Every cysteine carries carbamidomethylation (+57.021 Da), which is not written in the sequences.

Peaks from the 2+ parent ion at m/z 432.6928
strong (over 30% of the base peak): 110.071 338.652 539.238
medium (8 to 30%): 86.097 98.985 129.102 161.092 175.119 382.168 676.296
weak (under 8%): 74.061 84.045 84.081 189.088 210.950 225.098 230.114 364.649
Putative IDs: {"TSHGCFR": "almost certain, 99%"}
Formula: C35H53N13O11S; Precursor mass error: +0.3 ppm; Bond coverage: 4 of 6; Organism: Pseudomonas putida; Stretches of unproven order: G4-F6
Identified fragments: 74.061 = a1; 110.071 = imm(H); 161.092 = a2; 175.119 = y1; 189.088 = b2; 225.098 = internal SH; 338.652 = y5²⁺; 382.168 = y6²⁺; 539.238 = y4; 676.296 = y5

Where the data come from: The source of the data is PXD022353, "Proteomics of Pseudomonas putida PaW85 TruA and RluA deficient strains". The origin of the sample is Pseudomonas putida KT2440. The digesting enzyme was trypsin. Note that the instrument was LTQ Orbitrap XL.